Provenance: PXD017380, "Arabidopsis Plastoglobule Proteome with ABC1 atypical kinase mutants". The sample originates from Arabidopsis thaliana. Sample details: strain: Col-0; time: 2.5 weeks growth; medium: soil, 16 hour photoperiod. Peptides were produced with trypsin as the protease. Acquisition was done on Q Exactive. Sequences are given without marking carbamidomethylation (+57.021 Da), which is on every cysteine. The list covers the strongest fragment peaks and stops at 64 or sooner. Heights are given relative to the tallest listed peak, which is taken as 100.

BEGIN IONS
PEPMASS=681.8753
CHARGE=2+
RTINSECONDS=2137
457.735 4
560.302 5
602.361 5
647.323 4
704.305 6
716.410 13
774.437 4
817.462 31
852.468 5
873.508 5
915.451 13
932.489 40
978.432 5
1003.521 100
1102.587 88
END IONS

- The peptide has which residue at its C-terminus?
  That is arginine (R).

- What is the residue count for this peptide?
  The peptide is 12 residues long.

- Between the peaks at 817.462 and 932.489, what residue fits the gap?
  The observed gap, 115.027, agrees with the residue mass of aspartate (D), 115.027.

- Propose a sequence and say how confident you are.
  LFVADTNNSLIR [0.99]

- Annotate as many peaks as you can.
  y5 at 602.36, y6 at 716.41, y7 at 817.46, y8 at 932.49, y9 at 1003.52, y10 at 1102.59, y8-17 at 915.45, y8-18^2 at 457.74

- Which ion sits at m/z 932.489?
  The peak at m/z 932.489 is the ion y8, which here means the last 8 residues (DTNNSLIR), charge 1+.